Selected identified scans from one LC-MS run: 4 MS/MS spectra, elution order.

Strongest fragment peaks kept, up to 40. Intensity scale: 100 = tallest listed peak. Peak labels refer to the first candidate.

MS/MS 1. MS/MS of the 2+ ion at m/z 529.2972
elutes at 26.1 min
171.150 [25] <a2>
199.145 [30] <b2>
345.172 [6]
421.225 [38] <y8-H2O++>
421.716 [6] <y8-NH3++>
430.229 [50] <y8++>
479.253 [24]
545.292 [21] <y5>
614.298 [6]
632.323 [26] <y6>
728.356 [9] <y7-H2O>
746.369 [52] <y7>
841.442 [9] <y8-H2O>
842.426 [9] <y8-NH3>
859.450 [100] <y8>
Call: VVINSPETAK
Match confidence: high, 90%
Intensity explained: 91%

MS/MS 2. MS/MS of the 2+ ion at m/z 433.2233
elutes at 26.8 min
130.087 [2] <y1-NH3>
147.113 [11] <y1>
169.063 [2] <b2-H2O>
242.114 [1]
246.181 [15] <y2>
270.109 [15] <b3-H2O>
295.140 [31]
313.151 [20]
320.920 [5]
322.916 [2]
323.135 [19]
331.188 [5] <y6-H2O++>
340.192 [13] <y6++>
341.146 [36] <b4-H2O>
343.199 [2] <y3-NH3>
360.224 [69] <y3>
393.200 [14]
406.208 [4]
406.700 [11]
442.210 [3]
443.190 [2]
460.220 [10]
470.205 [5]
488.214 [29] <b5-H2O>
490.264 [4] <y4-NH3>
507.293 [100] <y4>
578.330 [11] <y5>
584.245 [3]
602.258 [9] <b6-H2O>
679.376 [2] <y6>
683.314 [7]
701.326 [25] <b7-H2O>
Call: EGTAFNVK
Match confidence: very high, 99%
Intensity explained: 72%

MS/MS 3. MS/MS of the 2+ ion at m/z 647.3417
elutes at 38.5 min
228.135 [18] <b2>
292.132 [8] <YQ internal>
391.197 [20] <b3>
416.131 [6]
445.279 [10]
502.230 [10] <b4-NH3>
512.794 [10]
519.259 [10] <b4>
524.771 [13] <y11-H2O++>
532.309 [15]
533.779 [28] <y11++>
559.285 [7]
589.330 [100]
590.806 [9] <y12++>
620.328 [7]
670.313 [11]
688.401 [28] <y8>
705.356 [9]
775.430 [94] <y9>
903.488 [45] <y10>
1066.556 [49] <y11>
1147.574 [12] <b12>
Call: LNYQSIGSGGGIK
Match confidence: very high, 99%
Intensity explained: 66%

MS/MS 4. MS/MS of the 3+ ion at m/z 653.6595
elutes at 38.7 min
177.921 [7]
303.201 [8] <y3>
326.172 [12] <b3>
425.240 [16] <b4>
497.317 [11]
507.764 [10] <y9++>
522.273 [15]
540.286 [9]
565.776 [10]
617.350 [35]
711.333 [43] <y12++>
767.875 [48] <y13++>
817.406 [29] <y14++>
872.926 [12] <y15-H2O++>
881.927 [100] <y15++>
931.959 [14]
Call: PVEVIYEDDQQKPDVGK
Match confidence: high, 90%
Intensity explained: 74%

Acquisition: The protease here was trypsin. Note that the data were acquired on Orbitrap Fusion Lumos with CID fragmentation.